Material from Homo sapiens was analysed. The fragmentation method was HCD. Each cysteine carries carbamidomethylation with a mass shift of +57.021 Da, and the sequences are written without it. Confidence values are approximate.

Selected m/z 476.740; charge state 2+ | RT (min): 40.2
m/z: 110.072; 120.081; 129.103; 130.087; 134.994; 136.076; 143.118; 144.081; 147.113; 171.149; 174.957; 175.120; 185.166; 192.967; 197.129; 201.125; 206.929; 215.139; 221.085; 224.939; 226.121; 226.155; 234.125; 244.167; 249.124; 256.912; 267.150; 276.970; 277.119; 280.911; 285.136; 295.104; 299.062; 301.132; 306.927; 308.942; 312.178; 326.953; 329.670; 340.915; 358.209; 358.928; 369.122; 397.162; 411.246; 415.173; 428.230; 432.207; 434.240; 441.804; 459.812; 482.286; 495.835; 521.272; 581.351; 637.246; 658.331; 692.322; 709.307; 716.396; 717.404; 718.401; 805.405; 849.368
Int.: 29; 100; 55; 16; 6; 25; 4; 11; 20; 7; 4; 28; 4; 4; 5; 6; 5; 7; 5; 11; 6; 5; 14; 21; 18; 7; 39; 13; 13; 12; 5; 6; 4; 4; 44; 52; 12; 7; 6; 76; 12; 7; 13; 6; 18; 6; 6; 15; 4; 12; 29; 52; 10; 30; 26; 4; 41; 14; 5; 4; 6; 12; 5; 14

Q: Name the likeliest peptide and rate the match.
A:
  FFHYNPK	99%

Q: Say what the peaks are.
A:
| m/z | ion |
|---|---|
| 147.113 | y1 |
| 244.167 | y2 |
| 358.209 | y3 |
| 521.272 | y4 |
| 658.331 | y5 |
| 329.670 | y5^2+ |
| 805.405 | y6 |
| 432.207 | b3 |
| 709.307 | b5 |
| 129.103 | y1-H2O |
| 130.087 | y1-NH3 |
| 226.155 | y2-H2O |
| 267.150 | a2 |
| 415.173 | int. HYN |
| 110.072 | imm(H) |
| 120.081 | imm(F) |
| 136.076 | imm(Y) |

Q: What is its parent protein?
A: Insulin receptor (INSR, P06213), residues 454 to 460.

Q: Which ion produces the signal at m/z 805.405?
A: The ion y6 gives the peak at m/z 805.405; it corresponds to the last 6 residues (FHYNPK), charge 1+.

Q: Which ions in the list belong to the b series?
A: b3 and b5.

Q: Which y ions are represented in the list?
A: y1, y2, y3, y4, y5 and y6.